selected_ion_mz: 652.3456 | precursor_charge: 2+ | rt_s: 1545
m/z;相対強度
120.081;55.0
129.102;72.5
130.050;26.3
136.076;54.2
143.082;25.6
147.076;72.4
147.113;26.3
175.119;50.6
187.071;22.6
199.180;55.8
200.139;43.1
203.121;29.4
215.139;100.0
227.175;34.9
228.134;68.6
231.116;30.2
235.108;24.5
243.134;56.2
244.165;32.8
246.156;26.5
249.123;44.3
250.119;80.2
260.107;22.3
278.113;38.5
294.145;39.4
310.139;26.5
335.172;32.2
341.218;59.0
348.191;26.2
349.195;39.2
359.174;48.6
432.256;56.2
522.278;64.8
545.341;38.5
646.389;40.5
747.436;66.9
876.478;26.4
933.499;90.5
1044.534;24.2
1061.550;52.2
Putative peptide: LEQGETTLSVAR
Posterior probability: 0.99
Mods: none
Molecular formula: C54H94N16O21
Monoisotopic mass: 1302.6779 Da
Matched intensity: 38%
Backbone bonds with an ion: 9 of 11
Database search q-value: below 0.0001
Protein: Oxaloacetate tautomerase Fahd2a, mitochondrial (Fahd2a, Q3TC72)
Neutral mass: 1302.677 Da
Annotated peaks: 175.12 is y1 | 246.16 is y2 | 432.26 is y4 | 545.34 is y5 | 646.39 is y6 | 747.44 is y7 | 876.48 is y8 | 933.50 is y9 | 1061.55 is y10 | 243.13 is b2 | 1044.53 is y10-NH3 | 522.28 is y10-H2O++ | 215.14 is a2

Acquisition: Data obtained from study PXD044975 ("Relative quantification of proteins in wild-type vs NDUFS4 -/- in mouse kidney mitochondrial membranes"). The sample comes from Mus musculus. Sample details: material: kidney mitochondrial membranes; genotype: wild type; health: healthy; time: age 4-5 weeks. The sample was digested using trypsin. Spectra from Q Exactive HF, fragmentation method HCD.